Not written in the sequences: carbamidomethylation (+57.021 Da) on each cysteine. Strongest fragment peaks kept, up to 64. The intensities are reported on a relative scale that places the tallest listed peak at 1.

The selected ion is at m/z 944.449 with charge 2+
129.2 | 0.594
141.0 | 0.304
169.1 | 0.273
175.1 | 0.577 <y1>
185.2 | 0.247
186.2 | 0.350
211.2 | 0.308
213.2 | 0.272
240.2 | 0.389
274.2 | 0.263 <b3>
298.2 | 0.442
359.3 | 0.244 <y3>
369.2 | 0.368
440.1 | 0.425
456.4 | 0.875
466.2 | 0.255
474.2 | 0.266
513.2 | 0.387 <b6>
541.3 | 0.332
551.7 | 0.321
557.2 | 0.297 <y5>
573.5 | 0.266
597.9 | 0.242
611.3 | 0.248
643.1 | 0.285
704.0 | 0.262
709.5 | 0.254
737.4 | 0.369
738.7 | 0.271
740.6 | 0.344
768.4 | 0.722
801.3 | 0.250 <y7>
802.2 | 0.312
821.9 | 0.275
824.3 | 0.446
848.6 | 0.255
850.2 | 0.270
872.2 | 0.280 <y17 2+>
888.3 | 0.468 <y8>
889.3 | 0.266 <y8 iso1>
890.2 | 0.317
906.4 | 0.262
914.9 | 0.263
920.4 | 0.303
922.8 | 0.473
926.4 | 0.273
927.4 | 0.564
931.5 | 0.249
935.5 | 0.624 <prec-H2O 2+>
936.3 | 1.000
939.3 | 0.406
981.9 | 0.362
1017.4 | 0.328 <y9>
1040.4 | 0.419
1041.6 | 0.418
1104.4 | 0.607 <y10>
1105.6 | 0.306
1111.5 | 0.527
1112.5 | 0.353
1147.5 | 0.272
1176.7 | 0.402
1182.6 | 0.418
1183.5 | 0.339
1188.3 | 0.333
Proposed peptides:
#1 SGEAPAEAASESPM(ox)PTLAR	fairly confident
Modifications: oxidation on M14; Formula: C77H126N22O31S; Calculated monoisotopic mass: 1886.8680 Da; Matched intensity: 19%; Cleavages seen: 10 of 18

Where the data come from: Source organism: Sus scrofa domesticus. Conditions of this sample: strain: Duroc; material: seminal plasma extracellular vesicles; method: nano-LC C18, Orbitrap Fusion Lumos, positive mode, data-dependent acquisition. Protease for the digest: trypsin. These are HCD spectra. Fragment masses are of low resolution, good to about 0.5 m/z.